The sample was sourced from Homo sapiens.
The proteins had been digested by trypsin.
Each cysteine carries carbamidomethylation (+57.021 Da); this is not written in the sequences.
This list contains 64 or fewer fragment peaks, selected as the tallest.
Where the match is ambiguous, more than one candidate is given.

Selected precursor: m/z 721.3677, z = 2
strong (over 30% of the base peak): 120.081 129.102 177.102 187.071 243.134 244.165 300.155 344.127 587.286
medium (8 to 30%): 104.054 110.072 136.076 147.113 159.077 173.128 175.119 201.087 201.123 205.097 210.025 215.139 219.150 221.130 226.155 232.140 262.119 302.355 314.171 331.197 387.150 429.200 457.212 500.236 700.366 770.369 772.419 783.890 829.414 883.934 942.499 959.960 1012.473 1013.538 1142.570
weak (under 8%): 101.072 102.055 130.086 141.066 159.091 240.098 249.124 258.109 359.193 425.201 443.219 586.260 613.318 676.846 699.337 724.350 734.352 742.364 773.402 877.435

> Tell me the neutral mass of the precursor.
It is 1440.721 Da, since (m/z − 1.00728) × 2 gives that value.

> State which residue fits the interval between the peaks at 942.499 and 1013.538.
Observed 71.039, residue mass 71.037, matched to alanine (A).

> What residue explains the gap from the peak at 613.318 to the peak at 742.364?
Peak-to-peak difference 129.046; matches glutamate (E), residue mass 129.043.

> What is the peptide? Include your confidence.
1) GEIEAIELPMDPK, 99%

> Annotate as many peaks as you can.
Imm-E = 102.055, Imm-M = 104.054, y1-H2O = 129.102, y1-NH3 = 130.086, y1 = 147.113, a2 = 159.077, b2 = 187.071, y2-H2O = 226.155, y2 = 244.165, b3 = 300.155, internal IEA = 314.171, internal PMD = 344.127, y3 = 359.193, b4 = 429.200, internal LPMD = 457.212, b5 = 500.236, y5 = 587.286, b6 = 613.318, y6 = 700.366, b7-H2O = 724.350, b7 = 742.364, y7 = 829.414, y8 = 942.499, y9 = 1013.538, y10 = 1142.570

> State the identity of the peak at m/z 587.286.
Peak m/z 587.286 -> y5: the last 5 residues (PMDPK), charge 1+.

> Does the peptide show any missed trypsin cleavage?
Zero.

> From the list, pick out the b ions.
b2, b3, b4, b5, b6 and b7.